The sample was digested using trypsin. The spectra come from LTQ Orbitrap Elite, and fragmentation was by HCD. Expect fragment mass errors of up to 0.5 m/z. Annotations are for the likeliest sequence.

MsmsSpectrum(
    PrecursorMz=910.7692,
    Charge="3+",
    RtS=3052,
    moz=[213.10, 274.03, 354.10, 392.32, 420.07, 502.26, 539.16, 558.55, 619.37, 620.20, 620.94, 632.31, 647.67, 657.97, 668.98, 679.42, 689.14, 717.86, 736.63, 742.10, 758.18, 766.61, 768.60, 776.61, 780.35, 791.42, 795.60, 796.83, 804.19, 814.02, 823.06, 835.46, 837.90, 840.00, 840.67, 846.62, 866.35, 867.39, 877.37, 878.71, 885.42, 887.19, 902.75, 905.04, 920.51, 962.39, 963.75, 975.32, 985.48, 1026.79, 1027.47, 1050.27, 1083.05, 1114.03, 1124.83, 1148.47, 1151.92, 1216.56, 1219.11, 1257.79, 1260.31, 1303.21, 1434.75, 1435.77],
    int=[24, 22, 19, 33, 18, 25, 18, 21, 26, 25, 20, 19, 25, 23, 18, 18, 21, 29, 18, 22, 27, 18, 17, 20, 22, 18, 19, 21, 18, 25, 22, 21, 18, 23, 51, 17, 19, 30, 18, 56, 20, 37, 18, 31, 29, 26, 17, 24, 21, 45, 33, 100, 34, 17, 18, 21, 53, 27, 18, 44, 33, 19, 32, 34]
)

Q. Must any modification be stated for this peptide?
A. The answer is no.

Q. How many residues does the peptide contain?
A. Peptide length = 24 residues.

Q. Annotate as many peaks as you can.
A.
420.07 → y4
632.31 → y6
975.32 → y9
620.94 → y11++
795.60 → y14++
887.19 → y16++
1026.79 → y18++
1083.05 → y19++
1151.92 → y20++
1216.56 → y21++
213.10 → b2
679.42 → b6
878.71 → b15++
985.48 → b17++
1050.27 → b18++
905.04 → parent-H2O+++

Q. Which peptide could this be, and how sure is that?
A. LVSEHIYDLAMMSHQTLEPDAMAK (prob. 0.99)

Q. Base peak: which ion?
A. The ion at m/z 1050.27 is b18++, corresponding to the first 18 residues (LVSEHIYDLAMMSHQTLE), charge 2+.